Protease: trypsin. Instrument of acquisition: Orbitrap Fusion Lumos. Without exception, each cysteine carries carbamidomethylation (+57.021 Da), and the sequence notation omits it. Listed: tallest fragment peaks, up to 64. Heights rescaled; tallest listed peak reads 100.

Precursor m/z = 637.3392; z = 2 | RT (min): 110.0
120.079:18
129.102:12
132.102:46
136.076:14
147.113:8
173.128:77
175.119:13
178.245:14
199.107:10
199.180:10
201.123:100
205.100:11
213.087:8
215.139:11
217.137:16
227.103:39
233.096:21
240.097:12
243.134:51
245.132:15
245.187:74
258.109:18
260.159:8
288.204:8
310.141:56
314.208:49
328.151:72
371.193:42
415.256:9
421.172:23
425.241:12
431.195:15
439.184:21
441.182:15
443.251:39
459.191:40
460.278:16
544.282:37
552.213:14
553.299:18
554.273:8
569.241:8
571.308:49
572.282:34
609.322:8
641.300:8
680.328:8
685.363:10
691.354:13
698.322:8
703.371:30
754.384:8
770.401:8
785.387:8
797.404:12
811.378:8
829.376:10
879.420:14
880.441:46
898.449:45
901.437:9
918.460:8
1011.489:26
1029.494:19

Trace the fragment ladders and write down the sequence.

A neutral mass of 1272.664 Da follows from the precursor at m/z 637.3392 with charge 2+.

For the y series, read from the C-terminus and start from water plus a proton (19.018):
y1 132.102: +113.084 = L/I
y2 245.187: +113.085 = L/I
y? 703.371: +458.184 = a gap that this step does not resolve
MH+ minus the last y ion: 570.30 = a gap that this step does not resolve

Take a proton (1.007) as the start and read the b series from the N-terminus:
b2 201.123: +200.116 = perhaps L/I + S, or T + V (order unknown)
b3 314.208: +113.085 = L/I
b4 443.251: +129.043 = E
b5 571.308: +128.057 = Q
b7 797.404: +226.096 = perhaps E + P (order unknown)
b8 898.449: +101.045 = T
b9 1029.494: +131.045 = M
The whole peptide (MH+ - H2O) lies 226.17 above the last b ion, matching a mass that would fit L/I + L/I

These steps get as far as <200.116>LEQ<226.096>TMLL, leaving the gaps open. L = Leu or Ile.

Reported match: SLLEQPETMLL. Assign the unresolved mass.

200.116 = SL (calculated 200.116)
226.096 = PE (calculated 226.095)
Whole peptide: calculated 1272.664 Da, measured 1272.664.

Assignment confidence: high, 99%
Ions assigned: 201.123 b2, 173.128 a2, 245.187 y2, 328.151 int. PET, 310.141 int. PET-H2O, 243.134 int. LE, 571.308 b5, 314.208 b3, 880.441 b8-H2O, 132.102 y1, 898.449 b8, 371.193 int. LEQ, 459.191 int. PETM, 227.103 int. PE, 443.251 b4, 703.371 y6, 1011.489 b9-H2O, 233.096 int. TM, 1029.494 b9, 258.109 int. EQ, 553.299 b5-H2O, 217.137 int. ML-CO, 245.132 int. ML, 425.241 b4-H2O, 240.097 int. EQ-H2O, 797.404 b7, 205.100 int. TM-CO, 215.139 int. LE-CO, 199.107 int. PE-CO, 685.363 y6-H2O, 415.256 a4